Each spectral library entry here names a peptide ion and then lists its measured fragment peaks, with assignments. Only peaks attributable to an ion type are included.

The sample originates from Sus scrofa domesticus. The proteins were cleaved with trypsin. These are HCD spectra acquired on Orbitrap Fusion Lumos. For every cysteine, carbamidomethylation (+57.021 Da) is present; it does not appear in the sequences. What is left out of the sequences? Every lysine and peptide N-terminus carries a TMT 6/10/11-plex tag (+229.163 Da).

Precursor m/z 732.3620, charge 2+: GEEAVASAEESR
158.092 : 14 = y1-NH3 / 175.119 : 65 = y1 /
230.170 : 100 = cleaved tag / 245.124 : 11 = y2-NH3 /
262.151 : 41 = y2 / 287.191 : 11 = b1 /
388.239 : 12 = a2 / 391.193 : 13 = y3 /
416.235 : 17 = b2 / 517.282 : 13 = a3 /
545.277 : 28 = b3 / 588.319 : 11 = a4 /
616.314 : 60 = b4 / 678.305 : 8 = y6 /
687.387 : 9 = a5 / 715.382 : 37 = b5 /
749.342 : 12 = y7 / 786.419 : 25 = b6 /
855.439 : 13 = b7-H2O / 873.452 : 19 = b7 /
919.447 : 19 = y9 / 926.478 : 7 = b8-H2O /
944.489 : 8 = b8 / 1048.488 : 11 = y10 /
1073.529 : 13 = b9
Certainty: 0.99

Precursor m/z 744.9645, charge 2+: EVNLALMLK
230.170 : 100 = cleaved tag / 331.217 : 17 = a1 /
359.212 : 28 = b1 / 376.275 : 39 = y1 /
430.286 : 10 = a2 / 458.281 : 17 = b2 /
489.359 : 10 = y2 / 544.329 : 4 = a3 /
572.323 : 22 = b3 / 620.399 : 7 = y3 /
657.412 : 7 = a4 / 685.407 : 12 = b4 /
733.483 : 5 = y4 / 756.444 : 16 = b5 /
804.517 : 5 = y5 / 869.527 : 9 = b6
Certainty: 0.99

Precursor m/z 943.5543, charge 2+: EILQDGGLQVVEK
228.134 : 4 = int QV / 230.077 : 4 = int DGG /
230.170 : 100 = cleaved tag / 242.149 : 3 = int LQ /
331.217 : 34 = a1 / 343.161 : 4 = int DGGL /
359.212 : 51 = b1 / 376.275 : 21 = y1 /
444.302 : 24 = a2 / 472.296 : 35 = b2 /
505.318 : 14 = y2 / 557.386 : 3 = a3 /
585.380 : 19 = b3 / 604.386 : 12 = y3 /
685.445 : 3 = y4-H2O / 703.453 : 7 = y4 /
713.437 : 8 = b4 / 828.464 : 23 = b5 /
831.510 : 4 = y5 / 885.485 : 4 = b6 /
1027.595 : 4 = a8 / 1055.589 : 6 = b8 /
1058.635 : 4 = y8 / 1173.662 : 3 = y9 /
1183.646 : 9 = b9 / 1282.715 : 3 = b10
Certainty: 0.99